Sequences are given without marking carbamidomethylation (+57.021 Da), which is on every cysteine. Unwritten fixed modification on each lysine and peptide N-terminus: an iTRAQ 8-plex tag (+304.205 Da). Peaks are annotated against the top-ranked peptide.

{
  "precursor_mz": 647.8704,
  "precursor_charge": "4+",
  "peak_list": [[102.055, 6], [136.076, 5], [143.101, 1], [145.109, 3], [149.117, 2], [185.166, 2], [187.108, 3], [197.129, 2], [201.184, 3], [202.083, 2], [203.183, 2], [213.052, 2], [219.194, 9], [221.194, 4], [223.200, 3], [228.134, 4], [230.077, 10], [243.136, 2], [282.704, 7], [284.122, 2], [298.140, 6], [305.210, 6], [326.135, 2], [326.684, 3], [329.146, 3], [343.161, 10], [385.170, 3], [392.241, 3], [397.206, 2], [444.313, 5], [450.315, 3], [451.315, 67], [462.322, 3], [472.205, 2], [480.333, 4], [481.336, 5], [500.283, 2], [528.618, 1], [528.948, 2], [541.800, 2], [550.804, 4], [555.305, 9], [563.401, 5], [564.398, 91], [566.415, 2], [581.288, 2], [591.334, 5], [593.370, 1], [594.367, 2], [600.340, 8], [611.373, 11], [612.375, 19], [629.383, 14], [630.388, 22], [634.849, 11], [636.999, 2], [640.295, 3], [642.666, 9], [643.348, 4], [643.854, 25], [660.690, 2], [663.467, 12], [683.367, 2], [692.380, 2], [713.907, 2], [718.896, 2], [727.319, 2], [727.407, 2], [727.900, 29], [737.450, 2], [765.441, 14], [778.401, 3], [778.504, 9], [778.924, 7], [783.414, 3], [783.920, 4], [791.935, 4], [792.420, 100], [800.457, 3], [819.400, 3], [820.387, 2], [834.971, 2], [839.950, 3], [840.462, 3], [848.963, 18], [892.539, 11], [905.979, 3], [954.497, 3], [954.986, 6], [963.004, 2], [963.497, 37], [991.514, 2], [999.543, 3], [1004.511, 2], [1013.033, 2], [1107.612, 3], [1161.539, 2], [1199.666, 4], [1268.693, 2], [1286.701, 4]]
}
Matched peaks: y(1) at 451.315, y(2) at 564.398, y(2)^2+ at 282.704, y(3) at 663.467, y(4) at 778.504, y(5) at 892.539, b(1) at 392.241, b(2) at 555.305, b(4) at 765.441, b(6) at 999.543, b(6)^2+ at 500.283, b(7)^2+ at 550.804, b(8) at 1199.666, b(8)^2+ at 600.340, b(9) at 1286.701, b(9)^2+ at 643.854, b(10)^2+ at 692.380, b(11)^2+ at 727.900, b(12)^2+ at 792.420, b(13)^2+ at 848.963, b(14)^2+ at 905.979, b(15)^2+ at 963.497, b(16)^2+ at 1013.033, b(7)-18^2+ at 541.800, b(8)-18^2+ at 591.334, b(9)-18 at 1268.693, b(9)-18^2+ at 634.849, b(10)-18^2+ at 683.367, b(11)-18^2+ at 718.896, b(12)-18^2+ at 783.414, b(13)-18^2+ at 839.950, b(15)-18^2+ at 954.497, b(15)-17^2+ at 954.986, b(16)-17^2+ at 1004.511, a(4) at 737.450, VS internal at 187.108, ND-28 internal at 202.083, IN internal at 228.134, ND internal at 230.077, PAE internal at 298.140, NDV internal at 329.146, IND internal at 343.161, SPAE internal at 385.170, EIND internal at 472.205, PAEIND internal at 640.295, immonium E at 102.055, immonium Y at 136.076, tag ion at 305.210, b(12)-18^2+ M+1 at 783.920
Match: SYPIPHTVSPAEINDVLK (99%)
Theoretical neutral mass: 2587.4471 Da
Cleavages seen: 15 of 17
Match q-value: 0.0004
Organism: Phaeodactylum tricornutum

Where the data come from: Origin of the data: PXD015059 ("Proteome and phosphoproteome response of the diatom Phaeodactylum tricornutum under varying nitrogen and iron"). The sample material stems from Phaeodactylum tricornutum. Recorded for this sample: material: cells. enzyme=trypsin. Mass spectrometer used: LTQ Orbitrap Velos.